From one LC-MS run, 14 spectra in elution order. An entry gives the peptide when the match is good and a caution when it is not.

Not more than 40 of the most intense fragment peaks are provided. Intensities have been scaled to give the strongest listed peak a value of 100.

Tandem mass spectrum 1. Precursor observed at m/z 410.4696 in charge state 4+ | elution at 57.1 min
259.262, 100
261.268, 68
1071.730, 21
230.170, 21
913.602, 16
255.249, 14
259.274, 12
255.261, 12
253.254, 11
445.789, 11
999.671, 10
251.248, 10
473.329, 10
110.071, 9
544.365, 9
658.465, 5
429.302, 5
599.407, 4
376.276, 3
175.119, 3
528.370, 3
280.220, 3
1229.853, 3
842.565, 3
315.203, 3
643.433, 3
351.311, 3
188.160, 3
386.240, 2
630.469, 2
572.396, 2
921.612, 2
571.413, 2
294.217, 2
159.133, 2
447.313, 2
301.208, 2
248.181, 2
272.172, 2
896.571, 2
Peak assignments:
175.119: y1 +R
272.172: y2 +P
110.071: H immonium
230.170: cleaved tag
Top hit: [TMT6plex]-YVDSSHGLAHAPR
Match probability: 55%
Not ruled out: something unlisted - 45%

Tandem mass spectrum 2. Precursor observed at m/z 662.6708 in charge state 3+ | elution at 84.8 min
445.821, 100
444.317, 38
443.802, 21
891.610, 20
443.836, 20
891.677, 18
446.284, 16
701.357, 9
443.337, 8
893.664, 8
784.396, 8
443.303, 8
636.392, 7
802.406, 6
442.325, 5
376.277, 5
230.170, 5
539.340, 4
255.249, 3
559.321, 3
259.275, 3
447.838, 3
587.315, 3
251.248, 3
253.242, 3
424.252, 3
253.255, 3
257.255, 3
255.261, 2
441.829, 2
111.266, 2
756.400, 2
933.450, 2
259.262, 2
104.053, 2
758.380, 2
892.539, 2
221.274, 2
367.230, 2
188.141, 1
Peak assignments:
376.277: y1 +K[TMT6plex]
539.340: y2 +Y
636.392: y3 +P
367.230: b1 +[TMT6plex]-H
424.252: b2 +G
587.315: b3 +Y
701.357: b4 +N
802.406: b5 +T
933.450: b6 +M
784.396: b5-H2O
559.321: a3
104.053: M immonium
230.170: cleaved tag
Top hit: [TMT6plex]-HGYNTMMQGTPYK[TMT6plex]
Match probability: 90%
Not ruled out: nothing close

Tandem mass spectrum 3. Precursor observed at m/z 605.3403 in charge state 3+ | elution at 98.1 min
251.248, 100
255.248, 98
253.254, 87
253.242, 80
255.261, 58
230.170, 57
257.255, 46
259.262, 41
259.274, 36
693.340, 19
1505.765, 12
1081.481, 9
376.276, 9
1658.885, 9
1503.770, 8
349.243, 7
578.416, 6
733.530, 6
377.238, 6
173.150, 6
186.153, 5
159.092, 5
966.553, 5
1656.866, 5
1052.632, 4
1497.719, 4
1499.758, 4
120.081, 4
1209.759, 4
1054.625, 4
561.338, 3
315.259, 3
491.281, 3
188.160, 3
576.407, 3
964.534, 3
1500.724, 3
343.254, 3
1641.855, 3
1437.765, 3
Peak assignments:
376.276: y1 +K[TMT6plex]
733.530: y2 +K[TMT6plex]
561.338: y5²⁺ +WSD
1437.765: y8 +NSD
377.238: b1 +[TMT6plex]-F
491.281: b2 +N
693.340: b4 +SD
1081.481: b7 +WSD
349.243: a1
120.081: F immonium
159.092: W immonium
230.170: cleaved tag
Top hit: [TMT6plex]-FNSDWSDK[TMT6plex]K[TMT6plex]
Match probability: 90%
Not ruled out: nothing close

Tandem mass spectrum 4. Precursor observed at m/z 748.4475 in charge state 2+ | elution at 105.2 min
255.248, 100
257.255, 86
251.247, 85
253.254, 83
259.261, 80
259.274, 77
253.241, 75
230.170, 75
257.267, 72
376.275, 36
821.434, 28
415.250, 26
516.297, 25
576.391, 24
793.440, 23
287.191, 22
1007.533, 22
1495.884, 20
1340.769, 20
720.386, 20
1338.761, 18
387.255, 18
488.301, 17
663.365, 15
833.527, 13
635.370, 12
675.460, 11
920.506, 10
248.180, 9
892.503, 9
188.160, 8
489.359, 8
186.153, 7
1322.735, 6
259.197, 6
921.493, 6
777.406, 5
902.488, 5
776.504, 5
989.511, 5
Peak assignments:
376.275: y1 +K[TMT6plex]
489.359: y2 +I
576.391: y3 +S
675.460: y4 +V
776.504: y5 +T
833.527: y6 +G
287.191: b1 +[TMT6plex]-G
415.250: b2 +Q
516.297: b3 +T
663.365: b4 +F
720.386: b5 +G
821.434: b6 +T
920.506: b7 +V
1007.533: b8 +S
902.488: b7-H2O
259.197: a1
387.255: a2
488.301: a3
635.370: a4
793.440: a6
892.503: a7
1495.884: precursor
230.170: cleaved tag
Top hit: [TMT6plex]-GQTFGTVSIK[TMT6plex]
Match probability: 99%
Not ruled out: nothing close

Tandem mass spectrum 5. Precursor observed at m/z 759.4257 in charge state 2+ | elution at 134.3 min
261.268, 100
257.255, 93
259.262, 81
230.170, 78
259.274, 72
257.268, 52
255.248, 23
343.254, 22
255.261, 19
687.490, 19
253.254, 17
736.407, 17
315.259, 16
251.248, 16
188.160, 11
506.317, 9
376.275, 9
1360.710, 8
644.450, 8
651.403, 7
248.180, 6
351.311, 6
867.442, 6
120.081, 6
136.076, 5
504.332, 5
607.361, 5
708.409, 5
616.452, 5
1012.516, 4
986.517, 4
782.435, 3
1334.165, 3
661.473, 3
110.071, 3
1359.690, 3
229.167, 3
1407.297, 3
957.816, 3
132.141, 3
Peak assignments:
376.275: y1 +K[TMT6plex]
504.332: y2 +Q
651.403: y3 +F
782.435: y4 +M
1012.516: y6 +TE
343.254: b1 +[TMT6plex]-L
506.317: b2 +Y
607.361: b3 +T
736.407: b4 +E
867.442: b5 +M
315.259: a1
708.409: a4
120.081: F immonium
136.076: Y immonium
230.170: cleaved tag
Top hit: [TMT6plex]-LYTEMFQK[TMT6plex]
Match probability: 90%
Not ruled out: nothing close

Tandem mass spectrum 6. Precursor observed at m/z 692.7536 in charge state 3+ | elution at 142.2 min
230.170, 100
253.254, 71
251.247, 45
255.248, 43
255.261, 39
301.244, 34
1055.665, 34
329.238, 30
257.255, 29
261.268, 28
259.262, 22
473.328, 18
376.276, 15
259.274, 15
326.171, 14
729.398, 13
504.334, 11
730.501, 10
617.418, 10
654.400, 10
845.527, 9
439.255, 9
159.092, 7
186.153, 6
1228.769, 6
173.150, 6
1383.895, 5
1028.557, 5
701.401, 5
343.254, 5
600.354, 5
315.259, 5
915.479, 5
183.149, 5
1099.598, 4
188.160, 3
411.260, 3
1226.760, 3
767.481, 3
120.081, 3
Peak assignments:
376.276: y1 +K[TMT6plex]
473.328: y2 +P
343.254: b1 +[TMT6plex]-L
600.354: b4 +AGE
729.398: b5 +E
915.479: b6 +W
1028.557: b7 +L
1099.598: b8 +A
315.259: a1
701.401: a5
120.081: F immonium
159.092: W immonium
230.170: cleaved tag
Top hit: [TMT6plex]-LAGEEWLAFK[TMT6plex]PK[TMT6plex]
Match probability: 90%
Not ruled out: nothing close
Probably co-isolated: [TMT6plex]-VPIDLLQK[TMT6plex] [z=2] - y2 504.334, y3 617.418, b4 654.400, y4 730.501, b5 767.481, y5 845.527, y7 1055.665

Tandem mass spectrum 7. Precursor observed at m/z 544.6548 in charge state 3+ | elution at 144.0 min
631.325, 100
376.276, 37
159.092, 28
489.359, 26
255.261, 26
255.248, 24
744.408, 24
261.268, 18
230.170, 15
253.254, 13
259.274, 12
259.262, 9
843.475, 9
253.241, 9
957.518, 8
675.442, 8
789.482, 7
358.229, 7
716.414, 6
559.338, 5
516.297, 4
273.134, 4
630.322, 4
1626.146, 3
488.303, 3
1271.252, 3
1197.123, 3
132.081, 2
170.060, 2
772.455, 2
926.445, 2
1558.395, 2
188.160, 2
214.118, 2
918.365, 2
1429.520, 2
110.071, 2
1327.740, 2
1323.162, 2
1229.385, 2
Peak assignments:
376.276: y1 +K[TMT6plex]
489.359: y2 +L
675.442: y3 +W
789.482: y4 +N
358.229: b1 +[TMT6plex]-Q
516.297: b3 +SA
631.325: b4 +D
744.408: b5 +I
843.475: b6 +V
957.518: b7 +N
772.455: y4-NH3
488.303: a3
716.414: a5
214.118: int(VN)
159.092: W immonium
230.170: cleaved tag
Top hit: [TMT6plex]-QSADIVNWLK[TMT6plex]
Match probability: 99%
Not ruled out: nothing close

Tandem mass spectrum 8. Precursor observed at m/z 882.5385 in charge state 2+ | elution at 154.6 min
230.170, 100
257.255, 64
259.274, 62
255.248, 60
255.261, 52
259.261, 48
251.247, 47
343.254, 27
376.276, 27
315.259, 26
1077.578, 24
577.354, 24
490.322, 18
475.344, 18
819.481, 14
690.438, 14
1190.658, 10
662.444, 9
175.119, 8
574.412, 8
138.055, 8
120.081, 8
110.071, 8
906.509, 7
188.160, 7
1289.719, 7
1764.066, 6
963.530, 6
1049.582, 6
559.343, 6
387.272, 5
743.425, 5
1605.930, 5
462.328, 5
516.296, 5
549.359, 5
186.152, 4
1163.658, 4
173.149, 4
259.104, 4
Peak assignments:
376.276: y1 +K[TMT6plex]
475.344: y2 +V
574.412: y3 +V
343.254: b1 +[TMT6plex]-L
490.322: b2 +F
577.354: b3 +S
690.438: b4 +I
819.481: b5 +E
906.509: b6 +S
963.530: b7 +G
1077.578: b8 +N
1190.658: b9 +L
1289.719: b10 +V
559.343: b3-H2O
315.259: a1
462.328: a2
549.359: a3
662.444: a4
1049.582: a8
1764.066: precursor
259.104: int(SGN)
120.081: F immonium
230.170: cleaved tag
Top hit: [TMT6plex]-LFSIESGNLVVK[TMT6plex]
Match probability: 99%
Not ruled out: nothing close

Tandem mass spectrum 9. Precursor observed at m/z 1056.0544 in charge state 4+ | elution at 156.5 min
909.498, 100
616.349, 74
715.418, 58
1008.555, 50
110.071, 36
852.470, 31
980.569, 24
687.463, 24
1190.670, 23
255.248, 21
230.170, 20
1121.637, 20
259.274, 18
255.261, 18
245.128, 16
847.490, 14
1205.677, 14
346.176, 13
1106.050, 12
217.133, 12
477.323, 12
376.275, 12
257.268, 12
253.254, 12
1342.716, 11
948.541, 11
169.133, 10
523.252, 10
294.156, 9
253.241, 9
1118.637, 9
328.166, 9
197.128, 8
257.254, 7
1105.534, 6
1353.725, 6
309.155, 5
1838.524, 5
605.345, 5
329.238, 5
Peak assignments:
376.275: y1 +K[TMT6plex]
477.323: y2 +T
687.463: y4 +PL
847.490: y5 +C[Carbamidomethyl]
948.541: y6 +T
1118.637: y8 +GL
1205.677: y9 +S
1342.716: y10 +H
1105.534: y18²⁺
329.238: b1 +[TMT6plex]-V
616.349: b4 +TAD
715.418: b5 +V
852.470: b6 +H
909.498: b7 +G
1008.555: b8 +V
1121.637: b9 +I
1190.670: b10-H2O
1353.725: b11-H2O
980.569: a8
169.133: int(VP-CO)
197.128: int(VP)
217.133: int(PF-CO)
245.128: int(PF)
294.156: int(VHG)
309.155: int(PPN)
328.166: int(PFT-H2O)
346.176: int(PFT)
523.252: int(PPNVD)
110.071: H immonium
230.170: cleaved tag
Top hit: [TMT6plex]-VTADVHGVISYVPVPFTPPNVDGC[Carbamidomethyl]QHSGLTC[Carbamidomethyl]PLTK[TMT6plex]
Match probability: 90%
Not ruled out: nothing close

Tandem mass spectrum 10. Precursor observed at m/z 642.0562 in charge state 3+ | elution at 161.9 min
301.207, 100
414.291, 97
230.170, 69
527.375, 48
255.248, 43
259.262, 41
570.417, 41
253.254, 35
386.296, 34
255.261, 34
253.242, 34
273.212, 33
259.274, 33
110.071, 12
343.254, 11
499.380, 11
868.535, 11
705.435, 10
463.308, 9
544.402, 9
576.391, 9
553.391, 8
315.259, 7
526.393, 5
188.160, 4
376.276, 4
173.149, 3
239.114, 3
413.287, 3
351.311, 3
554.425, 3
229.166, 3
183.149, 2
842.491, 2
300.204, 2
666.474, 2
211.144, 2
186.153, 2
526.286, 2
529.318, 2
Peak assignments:
376.276: y1 +K[TMT6plex]
463.308: y2 +S
576.391: y3 +I
705.435: y4 +E
842.491: y5 +H
343.254: b1 +[TMT6plex]-I
553.391: b3 +PL
666.474: b4 +L
868.535: b6 +SD
315.259: a1
110.071: H immonium
230.170: cleaved tag
Top hit: [TMT6plex]-IPLLSDITHEISK[TMT6plex]
Match probability: 90%
Not ruled out: nothing close

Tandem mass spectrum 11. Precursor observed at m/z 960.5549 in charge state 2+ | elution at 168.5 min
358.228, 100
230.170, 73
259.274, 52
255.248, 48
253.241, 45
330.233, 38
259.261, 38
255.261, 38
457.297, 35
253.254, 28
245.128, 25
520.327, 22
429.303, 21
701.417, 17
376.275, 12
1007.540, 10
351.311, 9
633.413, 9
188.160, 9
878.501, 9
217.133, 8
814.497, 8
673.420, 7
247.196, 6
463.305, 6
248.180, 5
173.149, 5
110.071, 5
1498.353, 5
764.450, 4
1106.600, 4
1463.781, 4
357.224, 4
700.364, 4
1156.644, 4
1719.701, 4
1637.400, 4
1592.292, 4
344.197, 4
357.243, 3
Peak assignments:
376.275: y1 +K[TMT6plex]
463.305: y2 +S
520.327: y3 +G
633.413: y4 +L
764.450: y5 +M
878.501: y6 +N
1007.540: y7 +E
1106.600: y8 +V
358.228: b1 +[TMT6plex]-Q
457.297: b2 +V
701.417: b4 +PF
814.497: b5 +I
1156.644: b8 +VEN
330.233: a1
429.303: a2
673.420: a4
217.133: int(PF-CO)
245.128: int(PF)
344.197: int(VPF)
700.364: int(PFIVEN)
230.170: cleaved tag
Top hit: [TMT6plex]-QVPFIVENMLGSK[TMT6plex]
Match probability: 99%
Not ruled out: nothing close

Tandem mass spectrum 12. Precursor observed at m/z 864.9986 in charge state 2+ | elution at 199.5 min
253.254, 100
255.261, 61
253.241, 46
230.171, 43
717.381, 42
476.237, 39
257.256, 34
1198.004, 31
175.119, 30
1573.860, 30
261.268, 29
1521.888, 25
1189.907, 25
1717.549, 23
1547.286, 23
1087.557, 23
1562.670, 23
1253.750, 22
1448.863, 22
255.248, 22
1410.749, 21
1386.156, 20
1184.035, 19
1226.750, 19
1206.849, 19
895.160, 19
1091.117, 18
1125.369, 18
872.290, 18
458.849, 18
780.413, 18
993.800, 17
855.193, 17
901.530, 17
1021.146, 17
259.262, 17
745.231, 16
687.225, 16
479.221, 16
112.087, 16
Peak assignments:
175.119: y1 +R
1253.750: y10
476.237: b2 +[TMT6plex]-MD
717.381: b4 +QL
1087.557: b7 +LQE
112.087: R-NH3 immonium
230.171: cleaved tag
Top hit: [TMT6plex]-MDQLLQELQILR
Match probability: 90%
Not ruled out: nothing close

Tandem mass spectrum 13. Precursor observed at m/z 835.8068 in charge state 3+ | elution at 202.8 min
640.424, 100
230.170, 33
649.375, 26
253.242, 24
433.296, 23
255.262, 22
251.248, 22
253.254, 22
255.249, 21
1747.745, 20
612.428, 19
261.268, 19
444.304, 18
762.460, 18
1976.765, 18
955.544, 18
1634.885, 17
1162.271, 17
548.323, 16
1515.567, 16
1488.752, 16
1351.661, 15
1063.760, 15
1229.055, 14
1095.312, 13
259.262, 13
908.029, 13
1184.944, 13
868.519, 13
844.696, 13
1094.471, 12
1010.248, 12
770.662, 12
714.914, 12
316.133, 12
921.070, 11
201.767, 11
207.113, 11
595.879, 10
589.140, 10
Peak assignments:
433.296: y2 +GK[TMT6plex]
548.323: y3 +D
649.375: y4 +T
762.460: y5 +I
444.304: b2 +[TMT6plex]-IT
640.424: b4 +PV
868.519: b6 +PM
955.544: b7 +S
612.428: a4
316.133: int(PMS)
230.170: cleaved tag
Top hit: [TMT6plex]-ITPVPMSLDNLAYVITDGK[TMT6plex]
Match probability: 90%
Not ruled out: nothing close

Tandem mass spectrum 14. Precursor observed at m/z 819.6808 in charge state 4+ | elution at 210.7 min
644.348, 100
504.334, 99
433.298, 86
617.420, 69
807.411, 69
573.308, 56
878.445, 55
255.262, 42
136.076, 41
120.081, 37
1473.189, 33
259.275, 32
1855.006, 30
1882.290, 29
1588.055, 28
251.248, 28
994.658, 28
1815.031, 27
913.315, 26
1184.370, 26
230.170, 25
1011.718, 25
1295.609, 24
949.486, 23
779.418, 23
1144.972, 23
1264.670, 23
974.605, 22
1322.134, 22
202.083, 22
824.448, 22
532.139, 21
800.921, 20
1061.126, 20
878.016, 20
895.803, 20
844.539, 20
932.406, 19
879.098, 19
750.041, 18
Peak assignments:
433.298: y2 +GK[TMT6plex]
504.334: y3 +A
617.420: y4 +L
844.539: y6 +NL
573.308: b3 +[TMT6plex]-DID
644.348: b4 +A
807.411: b5 +Y
878.445: b6 +A
949.486: b7 +A
779.418: a5
202.083: int(SN)
120.081: F immonium
136.076: Y immonium
230.170: cleaved tag
Top hit: [TMT6plex]-DIDAYAASNSGQTSSQFAAGLFNLLAGK[TMT6plex]
Match probability: 90%
Not ruled out: nothing close

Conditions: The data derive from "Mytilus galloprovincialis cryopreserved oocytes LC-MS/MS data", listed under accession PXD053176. Origin (species): Mytilus galloprovincialis. Recorded for this sample: material: oocytes; multiplexed conditions: seawater control, DMSO 1.5 M, ethylene glycol 1.5 M, each cryoprotectant with flash freezing or monitored slow freezing; fraction: 7. The protease here was trypsin. Instrument of acquisition: LTQ Orbitrap Elite.